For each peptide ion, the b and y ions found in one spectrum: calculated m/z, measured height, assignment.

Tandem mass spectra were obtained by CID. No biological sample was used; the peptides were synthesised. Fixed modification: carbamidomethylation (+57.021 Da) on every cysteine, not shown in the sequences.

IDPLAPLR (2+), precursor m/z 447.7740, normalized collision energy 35
(175.12 0.08) = y1
(229.12 3.97) = b2
(285.19 0.02) = y5(2+)
(288.20 0.04) = y2
(326.17 0.47) = b3
(333.72 100.00) = y6(2+)
(385.26 3.60) = y3
(391.23 2.11) = y7(2+)
(439.26 1.65) = b4
(456.29 3.94) = y4
(510.29 2.75) = b5
(569.38 1.12) = y5
(607.34 0.02) = b6
(666.43 10.93) = y6
(720.43 0.08) = b7
(781.46 0.40) = y7

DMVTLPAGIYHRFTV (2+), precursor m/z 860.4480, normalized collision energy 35
(247.07 1.38) = b2
(346.14 3.20) = b3
(366.20 1.03) = y3
(447.19 6.65) = b4
(468.26 0.38) = y7(2+)
(522.30 8.29) = y4
(532.29 2.44) = y9(2+)
(560.27 4.46) = b5
(580.81 13.11) = y10(2+)
(637.36 10.03) = y11(2+)
(657.33 1.24) = b6
(659.36 9.00) = y5
(677.85 4.19) = b12(2+)
(687.88 6.78) = y12(2+)
(728.36 1.49) = b7
(737.41 5.69) = y13(2+)
(751.38 8.86) = b13(2+)
(785.39 1.23) = b8
(801.91 13.16) = b14(2+)
(802.93 23.32) = y14(2+)
(822.43 18.40) = y6
(898.47 2.16) = b9
(935.51 3.15) = y7
(992.53 11.49) = y8
(1061.53 1.48) = b10
(1063.57 5.21) = y9
(1160.62 100.00) = y10
(1198.59 3.98) = b11
(1273.71 5.72) = y11
(1354.69 1.03) = b12
(1374.75 5.64) = y12
(1473.82 0.48) = y13
(1501.76 0.08) = b13
(1604.86 0.01) = y14

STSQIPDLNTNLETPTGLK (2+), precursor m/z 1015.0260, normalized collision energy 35
(317.22 0.37) = y3
(404.18 3.41) = b4
(418.27 0.64) = y4
(515.32 9.84) = y5
(517.26 16.69) = b5
(537.30 0.13) = y10(2+)
(594.32 0.25) = y11(2+)
(614.31 0.57) = b6
(616.37 9.68) = y6
(650.86 0.03) = y12(2+)
(708.37 0.19) = y13(2+)
(729.34 1.09) = b7
(745.41 5.08) = y7
(756.90 12.49) = y14(2+)
(813.44 8.76) = y15(2+)
(842.43 5.12) = b8
(858.49 3.69) = y8
(877.47 3.41) = y16(2+)
(920.99 8.92) = y17(2+)
(956.47 2.96) = b9
(971.51 2.20) = y18(2+)
(972.54 3.82) = y9
(1057.52 1.07) = b10
(1073.58 6.60) = y10
(1171.56 1.83) = b11
(1187.63 13.83) = y11
(1284.64 2.22) = b12
(1300.71 4.23) = y12
(1413.69 4.58) = b13
(1415.74 2.37) = y13
(1512.79 100.00) = y14
(1514.73 25.22) = b14
(1611.79 0.08) = b15
(1625.87 3.24) = y15
(1712.83 0.63) = b16
(1769.86 0.12) = b17
(1882.94 0.84) = b18

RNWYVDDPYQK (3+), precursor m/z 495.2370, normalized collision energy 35
(147.11 5.74) = y1
(229.12 2.38) = b3(2+)
(268.15 9.59) = y4(2+)
(271.15 26.78) = b2
(275.17 2.22) = y2
(310.65 25.12) = b4(2+)
(325.66 8.61) = y5(2+)
(360.18 66.85) = b5(2+)
(383.17 65.62) = y6(2+)
(417.70 40.11) = b6(2+)
(432.71 20.48) = y7(2+)
(438.23 7.78) = y3
(457.23 7.10) = b3
(475.21 79.79) = b7(2+)
(514.24 1.53) = y8(2+)
(523.74 1.21) = b8(2+)
(535.29 19.63) = y4
(605.27 100.00) = b9(2+)
(607.28 39.21) = y9(2+)
(620.29 58.11) = b4
(650.31 96.83) = y5
(664.30 0.47) = y10(2+)
(669.30 65.23) = b10(2+)
(719.36 80.71) = b5
(765.34 73.24) = y6
(834.39 4.43) = b6
(864.41 10.04) = y7
(949.42 3.41) = b7

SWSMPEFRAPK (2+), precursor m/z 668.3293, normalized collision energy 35
(244.17 5.85) = y2
(274.12 12.94) = b2
(309.69 0.30) = y5(2+)
(315.20 2.39) = y3
(361.15 16.82) = b3
(374.21 0.40) = y6(2+)
(422.74 15.77) = y7(2+)
(471.30 4.54) = y4
(488.26 10.57) = y8(2+)
(492.19 1.39) = b4
(511.23 1.04) = b8(2+)
(531.77 21.15) = y9(2+)
(546.75 0.66) = b9(2+)
(589.24 0.60) = b5
(595.28 2.57) = b10(2+)
(618.37 12.81) = y5
(624.81 6.12) = y10(2+)
(718.29 1.20) = b6
(747.41 3.71) = y6
(844.47 100.00) = y7
(865.35 0.86) = b7
(975.51 8.73) = y8
(1021.46 4.06) = b8
(1062.54 21.97) = y9
(1092.49 7.94) = b9
(1189.55 0.52) = b10
(1248.62 0.04) = y10

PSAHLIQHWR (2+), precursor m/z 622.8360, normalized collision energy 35
(175.12 1.13) = y1
(185.09 0.35) = b2
(256.13 2.73) = b3
(310.18 5.45) = b6(2+)
(361.20 27.64) = y2
(370.20 0.73) = y5(2+)
(374.21 1.63) = b7(2+)
(393.19 19.48) = b4
(426.75 4.18) = y6(2+)
(442.74 1.57) = b8(2+)
(495.28 37.50) = y7(2+)
(498.26 35.01) = y3
(506.27 47.31) = b5
(530.79 44.02) = y8(2+)
(535.78 2.16) = b9(2+)
(574.31 30.03) = y9(2+)
(626.32 3.43) = y4
(739.40 100.00) = y5
(747.41 14.21) = b7
(852.48 66.80) = y6
(884.47 23.02) = b8
(989.54 12.90) = y7
(1060.58 3.56) = y8
(1070.55 15.27) = b9
(1147.61 2.56) = y9

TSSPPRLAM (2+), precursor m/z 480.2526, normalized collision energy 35
(150.06 7.28) = y1
(189.09 16.16) = b2
(221.10 4.88) = y2
(276.12 5.66) = b3
(294.17 2.27) = y5(2+)
(334.18 1.26) = y3
(342.70 61.04) = y6(2+)
(370.21 0.67) = b7(2+)
(373.17 2.41) = b4
(386.21 100.00) = y7(2+)
(405.73 20.86) = b8(2+)
(429.73 5.38) = y8(2+)
(470.22 0.86) = b5
(490.28 1.40) = y4
(587.33 14.78) = y5
(626.33 1.53) = b6
(684.39 62.94) = y6
(739.41 2.35) = b7
(771.42 57.47) = y7
(810.45 15.32) = b8
(858.45 1.09) = y8

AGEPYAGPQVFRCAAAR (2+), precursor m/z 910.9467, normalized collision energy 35
(258.11 0.03) = b3
(317.19 0.42) = y3
(355.16 0.38) = b4
(388.23 0.81) = y4
(475.75 0.27) = y8(2+)
(518.22 0.70) = b5
(548.26 2.16) = y5
(588.31 1.87) = y10(2+)
(589.26 1.70) = b6
(616.82 4.35) = y11(2+)
(637.32 0.65) = b12(2+)
(646.28 1.26) = b7
(652.34 2.18) = y12(2+)
(704.36 1.04) = y6
(717.34 0.44) = b13(2+)
(743.34 0.33) = b8
(752.85 2.27) = b14(2+)
(782.40 100.00) = y14(2+)
(788.37 0.91) = b15(2+)
(846.92 7.19) = y15(2+)
(851.43 1.25) = y7
(871.39 1.44) = b9
(875.43 3.63) = y16(2+)
(950.50 0.78) = y8
(970.46 1.15) = b10
(1078.56 0.12) = y9
(1117.53 0.59) = b11
(1175.61 0.48) = y10
(1232.63 1.05) = y11
(1273.63 1.82) = b12
(1303.67 0.24) = y12
(1433.66 0.65) = b13
(1466.73 0.19) = y13
(1504.70 0.81) = b14
(1563.78 0.07) = y14
(1575.74 1.54) = b15
(1646.77 5.49) = b16
(1692.83 0.08) = y15

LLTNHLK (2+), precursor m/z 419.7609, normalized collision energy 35
(147.11 2.28) = y1
(227.18 17.76) = b2
(256.15 0.11) = y4(2+)
(260.20 4.13) = y2
(290.17 0.13) = b5(2+)
(306.68 4.69) = y5(2+)
(328.22 2.15) = b3
(346.71 0.29) = b6(2+)
(363.22 12.74) = y6(2+)
(397.26 2.69) = y3
(442.27 0.17) = b4
(511.30 5.81) = y4
(579.32 4.15) = b5
(612.35 100.00) = y5
(692.41 6.71) = b6
(725.43 8.63) = y6